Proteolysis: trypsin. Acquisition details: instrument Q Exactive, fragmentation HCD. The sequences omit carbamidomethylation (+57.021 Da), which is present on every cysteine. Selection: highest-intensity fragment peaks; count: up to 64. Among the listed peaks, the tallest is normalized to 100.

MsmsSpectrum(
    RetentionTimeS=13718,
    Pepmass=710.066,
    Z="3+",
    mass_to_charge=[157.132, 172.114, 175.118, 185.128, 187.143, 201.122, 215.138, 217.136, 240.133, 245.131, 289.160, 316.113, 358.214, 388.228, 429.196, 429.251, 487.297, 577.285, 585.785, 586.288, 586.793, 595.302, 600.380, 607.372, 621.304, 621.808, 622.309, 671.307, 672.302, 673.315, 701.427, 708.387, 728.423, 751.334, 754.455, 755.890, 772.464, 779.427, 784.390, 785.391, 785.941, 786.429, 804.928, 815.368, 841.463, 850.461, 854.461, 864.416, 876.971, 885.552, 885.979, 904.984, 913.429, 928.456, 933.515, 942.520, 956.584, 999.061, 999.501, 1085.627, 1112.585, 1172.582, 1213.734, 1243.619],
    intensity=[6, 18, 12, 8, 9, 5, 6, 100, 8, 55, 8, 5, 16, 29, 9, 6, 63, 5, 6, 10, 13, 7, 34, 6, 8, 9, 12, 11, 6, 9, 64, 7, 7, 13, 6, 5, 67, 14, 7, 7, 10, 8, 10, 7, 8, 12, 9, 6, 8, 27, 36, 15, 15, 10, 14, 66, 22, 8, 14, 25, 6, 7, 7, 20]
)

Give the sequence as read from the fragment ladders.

In neutral form, the 3+ precursor at m/z 710.066 has a mass of 2127.176 Da.

Stepping through the y ions from the C-terminus, beginning from water plus a proton (19.018):
y1 175.118: +156.100 = R
y2 289.160: +114.042 = N
y3 388.228: +99.068 = V
y4 487.297: +99.069 = V
y5 600.380: +113.083 = L/I
y6 701.427: +101.047 = T
y7 772.464: +71.037 = A
y8 885.552: +113.088 = L/I
y9 956.584: +71.032 = A
y10 1085.627: +129.043 = E
Whole peptide (MH+) minus the last y ion: 1042.56 = a gap of unknown composition

From the N-terminus, the b series, with one proton (1.007) as its origin:
b2 245.131: +244.124 = a gap (could be F + P, or L/I + M, in either order)
b3 358.214: +113.083 = L/I
b4 429.251: +71.037 = A
b6 673.315: +244.064 = a gap (could be D + E, in either order)
b? 1172.582: +499.267 = a gap of unknown composition
b? 1243.619: +71.037 = A

Across the two ladders, b 673.315 to the complement of y 1085.627: 370.25 = a gap of unknown composition

These steps get as far as {244.124}LA{244.064}{370.25}EALATLVVNR, leaving the gaps open. L = Leu or Ile.

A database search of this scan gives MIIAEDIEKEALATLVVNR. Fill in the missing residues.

244.124 = MI (calculated 244.125)
244.064 = ED (calculated 244.070)
370.25 = IEK (calculated 370.222)
Peptide mass: 2127.161 Da (calculated).

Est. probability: 90%
Ion assignments:
157.132,int. IA-CO
175.118,y1
185.128,int. IA
187.143,int. TL-CO
215.138,int. TL
217.136,a2
245.131,b2
289.160,y2
316.113,int. AED
358.214,b3
388.228,y3
429.196,int. IAED
429.251,b4
487.297,y4
586.793,b10^2+
600.380,y5
622.309,b11^2+
673.315,b6
701.427,y6
728.423,y13^2+
754.455,y7-H2O
755.890,b14-H2O^2+
772.464,y7
785.941,y14^2+
841.463,y15-H2O^2+
850.461,y15^2+
876.971,y16-H2O^2+
885.552,y8
885.979,y16^2+
933.515,y17-H2O^2+
942.520,y17^2+
956.584,y9
999.061,y18^2+
1085.627,y10
1172.582,b10
1243.619,b11